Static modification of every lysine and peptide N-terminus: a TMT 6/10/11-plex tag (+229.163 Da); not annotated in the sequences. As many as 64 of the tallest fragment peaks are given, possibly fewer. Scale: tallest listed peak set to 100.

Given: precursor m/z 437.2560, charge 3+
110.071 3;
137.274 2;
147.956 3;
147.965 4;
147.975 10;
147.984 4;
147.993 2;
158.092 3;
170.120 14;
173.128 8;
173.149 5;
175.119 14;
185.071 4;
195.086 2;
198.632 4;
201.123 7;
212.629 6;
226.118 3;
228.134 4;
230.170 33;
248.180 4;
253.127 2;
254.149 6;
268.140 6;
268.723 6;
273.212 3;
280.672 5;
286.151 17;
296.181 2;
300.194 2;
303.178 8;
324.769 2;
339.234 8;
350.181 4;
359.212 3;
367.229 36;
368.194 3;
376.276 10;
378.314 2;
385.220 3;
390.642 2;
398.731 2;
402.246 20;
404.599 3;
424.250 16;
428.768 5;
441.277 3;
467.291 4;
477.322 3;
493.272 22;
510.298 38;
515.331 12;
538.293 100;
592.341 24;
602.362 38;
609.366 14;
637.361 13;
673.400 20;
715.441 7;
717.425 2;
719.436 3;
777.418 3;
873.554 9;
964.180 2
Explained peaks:
y1 +R 175.119
y2 +Q 303.178
y3 +V 402.246
y4 +L 515.331
y5 +S 602.362
y6 +A 673.400
b1 +H 367.229
b2 +G 424.250
b2 2+ 212.629
b3 +N 538.293
b4 +V 637.361
y1-NH3 158.092
y2-NH3 286.151
y3-NH3 385.220
b6-H2O 777.418
a1 339.234
a3 510.298
a4 609.366
internal SL-CO 173.128
internal SL 201.123
internal VQ 228.134
internal SLV 300.194
H immonium 110.071
intact tag 230.170
Rank 1: HGNVASLVQR
Reliability: firm
Chemical formula: C53[13C]4H97N18[15N]O16 | Precursor error: -0.3 ppm | Intensity explained: 67% | Bonds covered: 9 of 9 | Order not shown by the fragments: none

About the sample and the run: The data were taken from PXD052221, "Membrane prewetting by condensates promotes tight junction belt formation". organism=Canis lupus familiaris. Conditions of this sample: strain: MDCK-II. Enzymatic digestion was performed using trypsin. Which instrument? Orbitrap Fusion Lumos.